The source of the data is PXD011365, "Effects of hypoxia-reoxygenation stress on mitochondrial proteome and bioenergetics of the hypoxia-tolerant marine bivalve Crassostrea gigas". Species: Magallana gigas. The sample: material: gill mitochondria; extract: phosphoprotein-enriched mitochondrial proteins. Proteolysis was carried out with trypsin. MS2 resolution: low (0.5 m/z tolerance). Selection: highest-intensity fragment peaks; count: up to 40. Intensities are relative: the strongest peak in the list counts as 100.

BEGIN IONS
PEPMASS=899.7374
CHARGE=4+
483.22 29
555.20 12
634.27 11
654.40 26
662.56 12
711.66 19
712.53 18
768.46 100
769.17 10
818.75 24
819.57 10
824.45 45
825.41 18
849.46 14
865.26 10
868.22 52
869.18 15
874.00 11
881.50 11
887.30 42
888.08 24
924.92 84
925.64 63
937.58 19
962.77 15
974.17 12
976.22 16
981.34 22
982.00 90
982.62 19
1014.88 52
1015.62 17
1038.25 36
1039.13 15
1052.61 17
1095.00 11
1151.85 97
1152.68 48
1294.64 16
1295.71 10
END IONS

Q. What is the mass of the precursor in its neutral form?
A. Computed: 3594.920 Da. Method: (m/z − 1.00728) × 4.

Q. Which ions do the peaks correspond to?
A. y4 (483.22); y13²⁺ (662.56); y17²⁺ (868.22); y19²⁺ (974.17); y22²⁺ (1151.85); y22³⁺ (768.46); y24³⁺ (849.46); y25³⁺ (887.30); y27³⁺ (962.77); y29³⁺ (1014.88); y30³⁺ (1052.61); b5 (555.20); b6 (654.40); b8 (824.45); b9 (937.58); b12 (1294.64); b18²⁺ (981.34); b19²⁺ (1038.25); y18²⁺ or y26³⁺ (924.92); b8 13C (825.41); b12 13C (1295.71)

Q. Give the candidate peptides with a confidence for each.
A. AIEQLVGLLNDQPEEVLVNVVGGLGELAKDPPNR (confident)

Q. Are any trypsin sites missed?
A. 1 (after K29).